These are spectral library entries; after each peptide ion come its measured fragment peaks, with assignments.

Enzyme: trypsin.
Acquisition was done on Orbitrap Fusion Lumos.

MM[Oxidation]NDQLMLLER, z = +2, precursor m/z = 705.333
m/z 101.071: 2 <imm Q>
m/z 104.053: 17 <imm M>
m/z 110.071: 2
m/z 117.036: 3
m/z 120.080: 3
m/z 129.102: 5
m/z 136.076: 29
m/z 142.068: 3
m/z 147.112: 2
m/z 148.060: 2
m/z 150.055: 2
m/z 157.133: 4
m/z 159.113: 2
m/z 167.081: 2
m/z 175.103: 2
m/z 175.119: 19 <y1>
m/z 185.129: 2
m/z 185.165: 2
m/z 187.072: 2
m/z 187.090: 11
m/z 198.058: 58
m/z 201.124: 3
m/z 207.113: 15
m/z 215.084: 10 <b2-CH4SO>
m/z 216.134: 2
m/z 217.063: 2
m/z 219.096: 2
m/z 221.127: 2
m/z 230.077: 2 <int(ND)>
m/z 232.111: 2
m/z 235.107: 12
m/z 245.129: 2 <int(LM)>
m/z 254.149: 2
m/z 262.056: 7
m/z 262.086: 5 <int(M[Oxidation]N)>
m/z 279.082: 24 <b2>
m/z 283.142: 2
m/z 287.135: 3 <y2-NH3>
m/z 294.180: 2
m/z 302.098: 2
m/z 304.161: 15 <y2>
m/z 306.143: 4
m/z 329.126: 5 <b3-CH4SO>
m/z 357.174: 2 <int(DQL)>
m/z 358.135: 3 <int(NDQ)>
m/z 358.215: 2 <int(LML)>
m/z 360.086: 2
m/z 377.110: 6 <int(M[Oxidation]ND)>
m/z 393.127: 3 <b3>
m/z 400.220: 2 <y3-NH3>
m/z 417.245: 25 <y3>
m/z 444.154: 3 <b4-CH4SO>
m/z 471.219: 3 <int(NDQL)>
m/z 491.126: 2 <b4-NH3>
m/z 505.171: 2 <int(M[Oxidation]NDQ)>
m/z 508.147: 9 <b4>
m/z 525.178: 4
m/z 530.330: 33 <y4>
m/z 555.189: 2
m/z 595.268: 2
m/z 619.186: 2 <b5-NH3>
m/z 636.211: 2 <b5>
m/z 644.345: 2 <y5-NH3>
m/z 648.690: 2
m/z 649.336: 2
m/z 661.369: 53 <y5>
m/z 668.258: 2
m/z 671.356: 2
m/z 685.297: 2 <b6-CH4SO>
m/z 697.709: 2
m/z 708.351: 3
m/z 714.241: 2
m/z 717.393: 2
m/z 732.257: 3
m/z 749.299: 3 <b6>
m/z 749.758: 2
m/z 750.275: 2
m/z 755.237: 2
m/z 774.452: 45 <y6>
m/z 784.428: 3
m/z 807.421: 2
m/z 848.272: 2
m/z 866.815: 2
m/z 884.495: 3 <y7-H2O>
m/z 885.484: 15 <y7-NH3>
m/z 902.512: 48 <y7>
m/z 1000.503: 4 <y8-NH3>
m/z 1017.537: 30 <y8>
m/z 1028.485: 2
m/z 1097.521: 3
m/z 1114.552: 13 <y9-NH3>
m/z 1131.580: 100 <y9>
m/z 1142.569: 3
m/z 1187.589: 2
m/z 1214.609: 6 <y10-CH4SO>
m/z 1225.590: 9
m/z 1278.606: 2 <y10>
m/z 1289.563: 3
m/z 1328.629: 7
m/z 1345.662: 18
Estimated probability: 0.90
Could also be: M[Oxidation]MNDQLMLLER (prob. 0.10)

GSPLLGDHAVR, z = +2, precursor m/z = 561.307
m/z 110.071: 2 <imm H>
m/z 115.086: 2
m/z 117.066: 3 <a2>
m/z 129.103: 1
m/z 145.061: 2 <b2>
m/z 169.097: 1
m/z 175.119: 7 <y1>
m/z 183.149: 30 <int(PL-CO)>
m/z 185.092: 1 <int(SP)>
m/z 195.088: 1
m/z 196.107: 2
m/z 211.144: 25 <int(PL)>
m/z 224.103: 15 <b3-H2O>
m/z 228.170: 1
m/z 242.113: 6 <b3>
m/z 246.181: 1
m/z 274.186: 2 <y2>
m/z 280.165: 1 <int(SPL-H2O)>
m/z 298.176: 2 <int(SPL)>
m/z 309.191: 1
m/z 316.165: 4
m/z 324.227: 5 <int(PLL)>
m/z 327.202: 10 <a4>
m/z 327.668: 2 <y6²⁺>
m/z 337.186: 2 <b4-H2O>
m/z 345.224: 4 <y3>
m/z 355.197: 11 <b4>
m/z 381.151: 1 <int(GDHA)>
m/z 422.277: 1
m/z 440.284: 2 <a5>
m/z 450.270: 3 <b5-H2O>
m/z 465.256: 1 <y4-NH3>
m/z 468.281: 4 <b5>
m/z 480.284: 2
m/z 480.777: 2
m/z 482.282: 35 <y4>
m/z 496.275: 3 <int(PLLGD)>
m/z 593.302: 1
m/z 597.309: 8 <y5>
m/z 636.318: 1 <y6-H2O>
m/z 637.309: 2 <y6-NH3>
m/z 654.330: 82 <y6>
m/z 749.395: 2
m/z 750.386: 2 <y7-NH3>
m/z 767.414: 100 <y7>
m/z 803.434: 1
m/z 880.497: 38 <y8>
m/z 928.514: 1
m/z 977.551: 86 <y9>
m/z 985.540: 3
m/z 1064.584: 4 <y10>
m/z 1103.592: 6
Estimated probability: 0.99

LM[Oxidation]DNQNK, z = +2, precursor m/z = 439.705
m/z 101.070: 2 <imm Q>
m/z 110.071: 4
m/z 112.086: 3
m/z 115.086: 2
m/z 129.066: 1
m/z 129.092: 1
m/z 129.102: 23 <y1-H2O>
m/z 129.113: 1
m/z 130.086: 4 <y1-NH3>
m/z 136.076: 1
m/z 147.113: 6 <y1>
m/z 158.092: 4
m/z 169.133: 7
m/z 175.118: 5
m/z 180.101: 48
m/z 197.128: 8 <b2-CH4SO>
m/z 203.048: 3
m/z 209.091: 1
m/z 225.098: 2
m/z 226.081: 2
m/z 226.118: 7
m/z 230.077: 2
m/z 231.043: 1
m/z 243.108: 5
m/z 244.100: 2
m/z 244.129: 3 <y2-NH3>
m/z 261.126: 5 <b2>
m/z 261.155: 12 <y2>
m/z 263.069: 3
m/z 289.162: 4
m/z 300.065: 2
m/z 312.155: 1 <b3-CH4SO>
m/z 313.113: 2
m/z 337.150: 3
m/z 341.107: 2
m/z 354.177: 2
m/z 358.136: 3 <int(DNQ)>
m/z 371.202: 4 <y3-H2O>
m/z 372.186: 5 <y3-NH3>
m/z 376.153: 2 <b3>
m/z 377.112: 2 <int(M[Oxidation]DN)>
m/z 383.164: 2 <y6²⁺>
m/z 389.213: 3 <y3>
m/z 394.136: 2
m/z 399.195: 3
m/z 423.196: 1
m/z 426.199: 2 <b4-CH4SO>
m/z 443.226: 1
m/z 445.176: 1
m/z 456.136: 1
m/z 469.208: 1
m/z 486.232: 2 <y4-NH3>
m/z 490.197: 2 <b4>
m/z 503.255: 12 <y4>
m/z 505.172: 3 <int(M[Oxidation]DNQ)>
m/z 543.301: 2
m/z 554.259: 2 <b5-CH4SO>
m/z 568.301: 1
m/z 583.243: 1
m/z 584.221: 1
m/z 600.275: 1 <y5-H2O>
m/z 601.257: 6 <y5-NH3>
m/z 618.282: 36 <y5>
m/z 620.207: 2
m/z 628.265: 1
m/z 640.315: 1
m/z 666.288: 1
m/z 669.279: 1
m/z 674.304: 2
m/z 684.296: 4
m/z 701.319: 37 <y6-CH4SO>
m/z 703.283: 4
m/z 721.300: 4
m/z 722.290: 1
m/z 729.318: 1
m/z 747.298: 1
m/z 748.293: 3 <y6-NH3>
m/z 765.318: 28 <y6>
m/z 790.311: 4
m/z 814.403: 15
m/z 832.325: 15
m/z 847.376: 3
m/z 859.380: 8
m/z 877.383: 100
Estimated probability: 0.99